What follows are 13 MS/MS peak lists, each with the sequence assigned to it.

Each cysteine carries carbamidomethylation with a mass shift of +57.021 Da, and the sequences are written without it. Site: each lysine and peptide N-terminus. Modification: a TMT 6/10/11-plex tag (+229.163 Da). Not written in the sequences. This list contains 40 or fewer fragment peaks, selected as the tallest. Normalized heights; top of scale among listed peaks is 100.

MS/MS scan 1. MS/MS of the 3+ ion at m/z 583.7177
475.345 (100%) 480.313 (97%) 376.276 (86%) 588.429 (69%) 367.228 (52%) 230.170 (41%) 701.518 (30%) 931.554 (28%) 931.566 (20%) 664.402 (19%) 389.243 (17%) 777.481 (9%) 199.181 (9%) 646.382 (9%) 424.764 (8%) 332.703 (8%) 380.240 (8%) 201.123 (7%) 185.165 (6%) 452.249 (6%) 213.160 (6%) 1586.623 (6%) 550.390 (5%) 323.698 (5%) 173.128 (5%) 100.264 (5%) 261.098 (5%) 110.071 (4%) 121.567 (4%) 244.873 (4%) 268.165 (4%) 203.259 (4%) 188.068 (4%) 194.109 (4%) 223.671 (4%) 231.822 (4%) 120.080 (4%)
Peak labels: 376.276: y1 +K, 475.345: y2 +V, 588.429: y3 +L, 701.518: y4 +I, 367.228: b1 +H, 480.313: b2 +I, 664.402: b4 +PS, 332.703: b4 2+, 777.481: b5 +L, 389.243: b5 2+, 424.764: b6 2+ +A, 646.382: b4-H2O, 323.698: b4-H2O 2+, 380.240: b5-H2O 2+, 931.554: b7-H2O, 173.128: int SL-CO, 185.165: int VI-CO, 201.123: int SL, 213.160: int VI, 110.071: imm. H, 230.170: intact tag
Match: HIPSLATVILVK - 99%
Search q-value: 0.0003; Protein: Calcium/calmodulin-dependent protein kinase kinase 2 (CAMKK2, Q96RR4); Observed mass: 1748.131 Da; Stretches of unproven order: P3-S4, T7-V8

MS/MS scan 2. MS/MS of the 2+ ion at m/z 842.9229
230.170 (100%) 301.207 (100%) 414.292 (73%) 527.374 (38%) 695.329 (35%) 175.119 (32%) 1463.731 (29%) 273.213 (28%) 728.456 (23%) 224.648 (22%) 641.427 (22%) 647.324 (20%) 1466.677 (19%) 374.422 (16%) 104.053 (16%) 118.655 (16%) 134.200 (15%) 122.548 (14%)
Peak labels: 175.119: y1 +R, 695.329: y5, 301.207: b1 +A, 414.292: b2 +L, 527.374: b3 +I, 641.427: b4 +N, 728.456: b5 +S, 273.213: a1, 104.053: imm. M, 230.170: intact tag
Match: ALINSM[+15.9949]DQNMFR - 95%
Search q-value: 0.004; Protein: Protein kinase C theta type (PRKCQ, Q04759); Observed mass: 1683.831 Da; Stretches of unproven order: M6-D7, Q8-F11

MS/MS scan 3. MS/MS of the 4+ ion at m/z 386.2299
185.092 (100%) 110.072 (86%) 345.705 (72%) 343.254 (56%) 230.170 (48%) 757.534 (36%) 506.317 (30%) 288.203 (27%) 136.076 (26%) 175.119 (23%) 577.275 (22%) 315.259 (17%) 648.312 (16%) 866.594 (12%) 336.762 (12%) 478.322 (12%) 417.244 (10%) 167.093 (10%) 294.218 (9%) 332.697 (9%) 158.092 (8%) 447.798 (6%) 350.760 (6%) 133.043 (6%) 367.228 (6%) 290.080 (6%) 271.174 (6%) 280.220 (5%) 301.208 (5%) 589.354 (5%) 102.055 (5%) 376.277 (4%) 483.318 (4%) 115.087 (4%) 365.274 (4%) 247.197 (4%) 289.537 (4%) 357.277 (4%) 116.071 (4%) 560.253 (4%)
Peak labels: 175.119: y1 +R, 288.203: y2 +L, 417.244: y3 +E, 577.275: y4 +C, 648.312: y5 +A, 294.218: b1 2+ +K, 350.760: b2 2+ +I, 757.534: b3 +G, 447.798: b4 2+ +H, 483.318: b5 2+ +A, 158.092: y1-NH3, 271.174: y2-NH3, 560.253: y4-NH3, 102.055: imm. E, 110.072: imm. H, 133.043: imm. C(cam), 230.170: intact tag
Match: KIGHACELR - 99%
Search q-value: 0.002; Protein: Serine/threonine-protein kinase 17B (STK17B, O94768); Observed mass: 1540.890 Da; Stretches of unproven order: none

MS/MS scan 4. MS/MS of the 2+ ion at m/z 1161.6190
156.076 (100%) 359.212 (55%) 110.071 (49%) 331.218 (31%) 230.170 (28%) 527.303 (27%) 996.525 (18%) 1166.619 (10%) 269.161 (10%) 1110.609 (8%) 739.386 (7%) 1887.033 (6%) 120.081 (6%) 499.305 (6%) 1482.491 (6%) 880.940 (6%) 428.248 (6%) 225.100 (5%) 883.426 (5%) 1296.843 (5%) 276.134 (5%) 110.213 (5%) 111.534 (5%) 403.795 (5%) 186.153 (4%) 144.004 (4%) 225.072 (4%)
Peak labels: 156.076: y1 +H, 269.161: y2 +L, 359.212: b1 +E, 527.303: b3 +PA, 739.386: b5 +PD, 883.426: b7 +SG, 996.525: b8 +L, 1166.619: b10 +LG, 331.218: a1, 499.305: a3, 276.134: int FQ, 428.248: int NSLL, 110.071: imm. H, 120.081: imm. F, 230.170: intact tag
Match: EPAPDSGLLGLFQGQNSLLH - 90%
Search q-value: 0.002; Protein: Isochorismatase domain-containing protein 2 (ISOC2, Q96AB3); Observed mass: 2321.223 Da; Stretches of unproven order: P2-A3, P4-D5, S6-G7, L9-G10, L11-L18

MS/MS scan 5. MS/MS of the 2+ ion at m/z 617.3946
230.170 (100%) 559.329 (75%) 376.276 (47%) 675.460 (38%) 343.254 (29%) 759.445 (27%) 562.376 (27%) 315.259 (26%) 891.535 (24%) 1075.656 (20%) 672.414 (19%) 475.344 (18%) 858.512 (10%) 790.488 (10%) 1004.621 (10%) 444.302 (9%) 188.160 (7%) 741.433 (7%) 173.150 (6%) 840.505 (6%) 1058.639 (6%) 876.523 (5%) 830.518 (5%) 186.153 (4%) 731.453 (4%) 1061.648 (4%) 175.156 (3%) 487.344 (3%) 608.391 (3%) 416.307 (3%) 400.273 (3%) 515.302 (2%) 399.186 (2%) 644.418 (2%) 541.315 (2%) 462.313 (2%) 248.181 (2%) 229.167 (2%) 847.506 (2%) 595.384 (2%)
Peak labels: 376.276: y1 +K, 475.344: y2 +V, 562.376: y3 +S, 675.460: y4 +L, 790.488: y5 +D, 891.535: y6 +T, 343.254: b1 +L, 444.302: b2 +T, 559.329: b3 +D, 672.414: b4 +L, 759.445: b5 +S, 858.512: b6 +V, 541.315: b3-H2O, 741.433: b5-H2O, 840.505: b6-H2O, 315.259: a1, 416.307: a2, 644.418: a4, 731.453: a5, 830.518: a6, 608.391: precursor-H2O 2+, 230.170: intact tag
Match: LTDLSVK - 99%
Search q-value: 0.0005; Protein: Tyrosine-protein kinase Fyn (FYN, P06241); Observed mass: 1232.775 Da; Stretches of unproven order: none

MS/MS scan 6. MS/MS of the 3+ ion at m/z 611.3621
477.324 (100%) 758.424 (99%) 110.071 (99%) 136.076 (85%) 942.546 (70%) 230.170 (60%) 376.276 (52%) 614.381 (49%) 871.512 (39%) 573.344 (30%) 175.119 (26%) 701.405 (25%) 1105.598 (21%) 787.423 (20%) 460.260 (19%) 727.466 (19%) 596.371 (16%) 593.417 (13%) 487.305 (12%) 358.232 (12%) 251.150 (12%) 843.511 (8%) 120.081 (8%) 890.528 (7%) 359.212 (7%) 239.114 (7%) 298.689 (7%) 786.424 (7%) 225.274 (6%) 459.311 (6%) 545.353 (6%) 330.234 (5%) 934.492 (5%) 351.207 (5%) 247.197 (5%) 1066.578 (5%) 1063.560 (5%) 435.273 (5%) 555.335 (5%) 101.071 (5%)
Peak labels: 376.276: y1 +K, 477.324: y2 +T, 614.381: y3 +H, 727.466: y4 +L, 890.528: y5 +Y, 359.212: b1 +E, 460.260: b2 +T, 573.344: b3 +L, 701.405: b4 +Q, 758.424: b5 +G, 871.512: b6 +L, 942.546: b7 +A, 1105.598: b8 +Y, 459.311: y2-H2O, 596.371: y3-H2O, 298.689: y3-H2O 2+, 555.335: b3-H2O, 545.353: a3, 843.511: a6, 239.114: int HT, 251.150: int LH, 101.071: imm. Q, 110.071: imm. H, 136.076: imm. Y, 230.170: intact tag
Match: ETLQGLAYLHTK - 99%
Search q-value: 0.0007; Protein: Mitogen-activated protein kinase kinase kinase kinase 5 (MAP4K5, Q9Y4K4); Observed mass: 1831.064 Da; Stretches of unproven order: none

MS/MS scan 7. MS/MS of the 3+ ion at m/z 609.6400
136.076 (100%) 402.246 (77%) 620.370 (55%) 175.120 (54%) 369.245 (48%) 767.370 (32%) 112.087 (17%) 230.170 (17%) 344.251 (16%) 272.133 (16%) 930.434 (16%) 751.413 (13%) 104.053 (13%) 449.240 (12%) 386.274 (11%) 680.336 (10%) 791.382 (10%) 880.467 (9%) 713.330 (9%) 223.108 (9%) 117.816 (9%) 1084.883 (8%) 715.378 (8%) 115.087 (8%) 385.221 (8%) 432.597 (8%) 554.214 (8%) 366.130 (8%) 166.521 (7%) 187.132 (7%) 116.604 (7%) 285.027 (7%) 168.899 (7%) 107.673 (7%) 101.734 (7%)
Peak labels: 175.120: y1 +R, 402.246: y3 +IN, 680.336: y5 +YD, 767.370: y6 +S, 930.434: y7 +Y, 386.274: b1 +R, 449.240: b6 2+, 713.330: b10 2+, 272.133: y2-NH3, 385.221: y3-NH3, 620.370: b4-NH3, 751.413: b5-NH3, 880.467: b6-NH3, 366.130: int SYD, 104.053: imm. M, 112.087: imm. R-NH3, 136.076: imm. Y, 230.170: intact tag
Match: RPPGMEYSYDINR - 99%
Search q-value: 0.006; Protein: Fibroblast growth factor receptor 2 (FGFR2, P21802); Observed mass: 1825.898 Da; Stretches of unproven order: P2-E6, Y9-D10, I11-N12

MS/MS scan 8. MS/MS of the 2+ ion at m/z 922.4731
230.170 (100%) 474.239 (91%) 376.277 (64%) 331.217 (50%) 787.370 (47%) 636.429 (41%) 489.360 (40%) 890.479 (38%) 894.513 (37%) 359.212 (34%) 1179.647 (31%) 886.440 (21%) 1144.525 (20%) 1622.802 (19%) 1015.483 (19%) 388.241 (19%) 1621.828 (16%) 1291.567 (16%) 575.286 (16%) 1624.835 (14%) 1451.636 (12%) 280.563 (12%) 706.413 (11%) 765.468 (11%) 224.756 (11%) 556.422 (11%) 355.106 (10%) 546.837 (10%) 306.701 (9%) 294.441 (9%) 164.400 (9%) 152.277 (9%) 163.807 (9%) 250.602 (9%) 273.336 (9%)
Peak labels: 376.277: y1 +K, 489.360: y2 +L, 636.429: y3 +F, 765.468: y4 +E, 894.513: y5 +E, 359.212: b1 +E, 474.239: b2 +D, 575.286: b3 +T, 787.370: b5-CH4SO, 886.440: b6-CH4SO, 1015.483: b7-CH4SO, 1144.525: b8-CH4SO, 331.217: a1, 890.479: precursor-CH4SO 2+, 230.170: intact tag
Match: EDTM[+15.9949]EVEEFLK - 99%
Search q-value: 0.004; Observed mass: 1842.932 Da; Stretches of unproven order: M4-V6

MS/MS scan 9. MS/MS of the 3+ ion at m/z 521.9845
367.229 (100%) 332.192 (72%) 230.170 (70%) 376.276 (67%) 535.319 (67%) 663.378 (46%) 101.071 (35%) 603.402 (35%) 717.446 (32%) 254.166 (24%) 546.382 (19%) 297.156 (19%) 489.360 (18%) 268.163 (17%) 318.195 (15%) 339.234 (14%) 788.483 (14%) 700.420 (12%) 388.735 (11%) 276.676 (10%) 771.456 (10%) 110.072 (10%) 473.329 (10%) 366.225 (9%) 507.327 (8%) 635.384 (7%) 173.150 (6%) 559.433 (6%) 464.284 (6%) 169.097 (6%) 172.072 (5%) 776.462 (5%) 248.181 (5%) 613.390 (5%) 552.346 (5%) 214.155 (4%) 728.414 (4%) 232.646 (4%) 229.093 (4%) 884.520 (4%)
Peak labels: 376.276: y1 +K, 489.360: y2 +L, 546.382: y3 +G, 603.402: y4 +G, 717.446: y5 +N, 788.483: y6 +A, 367.229: b1 +H, 464.284: b2 +P, 232.646: b2 2+, 535.319: b3 +A, 268.163: b3 2+, 663.378: b4 +Q, 332.192: b4 2+, 776.462: b5 +L, 388.735: b5 2+, 700.420: y5-NH3, 771.456: y6-NH3, 339.234: a1, 507.327: a3, 635.384: a4, 169.097: int PA, 172.072: int NG, 229.093: int NGG, 297.156: int PAQ, 101.071: imm. Q, 110.072: imm. H, 230.170: intact tag
Match: HPAQLANGGLK - 99%
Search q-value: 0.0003; Protein: Fibroblast growth factor receptor 1 (FGFR1, P11362); Observed mass: 1562.932 Da; Stretches of unproven order: none

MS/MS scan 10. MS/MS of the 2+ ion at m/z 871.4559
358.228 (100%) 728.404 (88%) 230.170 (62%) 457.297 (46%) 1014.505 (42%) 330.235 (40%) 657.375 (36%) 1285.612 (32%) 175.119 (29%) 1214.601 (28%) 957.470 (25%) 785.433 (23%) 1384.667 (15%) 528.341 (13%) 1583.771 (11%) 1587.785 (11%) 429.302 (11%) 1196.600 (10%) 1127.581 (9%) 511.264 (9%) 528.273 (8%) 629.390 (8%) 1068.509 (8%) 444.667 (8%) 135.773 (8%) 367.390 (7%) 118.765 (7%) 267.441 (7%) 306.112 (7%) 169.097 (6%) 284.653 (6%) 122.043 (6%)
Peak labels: 175.119: y1 +R, 728.404: y7, 957.470: y10 +GGD, 1285.612: y13 +AEQ, 1384.667: y14 +V, 358.228: b1 +Q, 457.297: b2 +V, 528.341: b3 +A, 657.375: b4 +E, 785.433: b5 +Q, 1014.505: b8 +GGD, 1127.581: b9 +L, 511.264: y5-NH3, 1068.509: y11-NH3, 1196.600: b10-H2O, 330.235: a1, 429.302: a2, 169.097: int PA, 230.170: intact tag
Match: QVAEQGGDLSPAANR - 99%
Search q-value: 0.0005; Protein: Serine/threonine-protein kinase 10 (STK10, O94804); Observed mass: 1740.897 Da; Stretches of unproven order: G6-D8, S10-N14

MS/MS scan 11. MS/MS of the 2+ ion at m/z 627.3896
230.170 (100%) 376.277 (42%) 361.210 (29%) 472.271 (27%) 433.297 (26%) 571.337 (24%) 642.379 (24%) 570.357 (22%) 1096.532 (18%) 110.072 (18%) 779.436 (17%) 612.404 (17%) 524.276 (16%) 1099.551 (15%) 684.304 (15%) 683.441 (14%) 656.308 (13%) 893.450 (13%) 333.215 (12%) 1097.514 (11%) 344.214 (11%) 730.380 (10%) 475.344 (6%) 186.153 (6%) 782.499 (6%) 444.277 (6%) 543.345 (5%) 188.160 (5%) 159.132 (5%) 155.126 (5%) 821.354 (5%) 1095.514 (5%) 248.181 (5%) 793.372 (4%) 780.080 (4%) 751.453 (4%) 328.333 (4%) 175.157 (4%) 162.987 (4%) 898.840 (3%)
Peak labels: 376.277: y1 +K, 475.344: y2 +V, 612.404: y3 +H, 683.441: y4 +A, 344.214: b1 +N, 472.271: b2 +Q, 571.337: b3 +V, 642.379: b4 +A, 779.436: b5 +H, 444.277: a2, 543.345: a3, 110.072: imm. H, 230.170: intact tag
Match: NQVAHVK - 99%
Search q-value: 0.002; Observed mass: 1252.765 Da; Stretches of unproven order: none

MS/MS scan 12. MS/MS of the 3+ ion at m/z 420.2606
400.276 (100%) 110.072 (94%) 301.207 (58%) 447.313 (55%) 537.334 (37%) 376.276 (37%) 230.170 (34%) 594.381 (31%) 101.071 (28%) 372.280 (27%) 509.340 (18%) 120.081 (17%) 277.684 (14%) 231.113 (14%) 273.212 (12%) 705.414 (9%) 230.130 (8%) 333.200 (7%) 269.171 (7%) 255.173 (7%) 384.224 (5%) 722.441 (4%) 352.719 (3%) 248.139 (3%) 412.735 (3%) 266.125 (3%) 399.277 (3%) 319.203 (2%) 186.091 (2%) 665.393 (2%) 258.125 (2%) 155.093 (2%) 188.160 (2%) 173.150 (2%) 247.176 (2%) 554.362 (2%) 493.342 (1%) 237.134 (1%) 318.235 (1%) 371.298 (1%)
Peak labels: 376.276: y1 +K, 447.313: y2 +A, 594.381: y3 +F, 722.441: y4 +Q, 301.207: b1 +A, 400.276: b2 +V, 537.334: b3 +H, 269.171: b3 2+, 665.393: b4 +Q, 333.200: b4 2+, 705.414: y4-NH3, 273.212: a1, 372.280: a2, 509.340: a3, 237.134: int VH, 266.125: int HQ, 101.071: imm. Q, 110.072: imm. H, 120.081: imm. F, 230.170: intact tag
Match: AVHQFAK - 99%
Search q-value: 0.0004; Protein: Ephrin type-A receptor 7 (EPHA7, Q15375); Observed mass: 1257.760 Da; Stretches of unproven order: none

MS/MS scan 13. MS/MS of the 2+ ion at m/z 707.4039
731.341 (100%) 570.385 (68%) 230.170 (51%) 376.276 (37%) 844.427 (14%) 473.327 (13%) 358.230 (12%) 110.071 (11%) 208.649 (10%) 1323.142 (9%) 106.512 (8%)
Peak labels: 376.276: y1 +K, 473.327: y2 +P, 570.385: y3 +P, 358.230: b1 +Q, 731.341: b4 +EED, 844.427: b5 +I, 230.170: intact tag
Match: QEEDIPPK - 99%
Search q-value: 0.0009; Protein: TRAF2 and NCK-interacting protein kinase (TNIK, Q9UKE5); Observed mass: 1412.793 Da; Stretches of unproven order: E2-D4

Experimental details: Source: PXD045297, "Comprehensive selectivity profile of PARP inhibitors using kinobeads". The sample material stems from Homo sapiens. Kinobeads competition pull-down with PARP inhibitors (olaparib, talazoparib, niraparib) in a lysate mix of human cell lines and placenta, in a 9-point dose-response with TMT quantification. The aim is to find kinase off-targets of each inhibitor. Digest: trypsin.